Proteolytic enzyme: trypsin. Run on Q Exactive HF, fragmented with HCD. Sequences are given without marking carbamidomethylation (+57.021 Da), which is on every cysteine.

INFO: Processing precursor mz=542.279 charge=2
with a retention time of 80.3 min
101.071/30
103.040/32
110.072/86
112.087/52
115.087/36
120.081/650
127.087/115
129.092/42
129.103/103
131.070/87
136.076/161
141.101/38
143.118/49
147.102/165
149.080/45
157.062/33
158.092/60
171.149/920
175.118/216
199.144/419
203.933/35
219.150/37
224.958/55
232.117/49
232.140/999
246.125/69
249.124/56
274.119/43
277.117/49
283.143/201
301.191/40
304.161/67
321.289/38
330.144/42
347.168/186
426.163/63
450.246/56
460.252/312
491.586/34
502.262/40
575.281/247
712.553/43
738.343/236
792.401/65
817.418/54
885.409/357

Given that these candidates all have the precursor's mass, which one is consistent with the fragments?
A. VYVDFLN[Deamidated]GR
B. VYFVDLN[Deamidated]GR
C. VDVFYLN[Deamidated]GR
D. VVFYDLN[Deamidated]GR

D
Matched b and y ions per candidate: 5 for A, 5 for B, 4 for C and 8 for D.

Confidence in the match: 99%
Peak labels: immonium R-NH3 at 112.087, immonium F at 120.081, immonium Y at 136.076, y1-NH3 at 158.092, a2 at 171.149, y1 at 175.118, b2 at 199.144, y2 at 232.140, y3-NH3 at 330.144, y3 at 347.168, internal-FYD at 426.163, y4 at 460.252, y5 at 575.281, y6 at 738.343, y7 at 885.409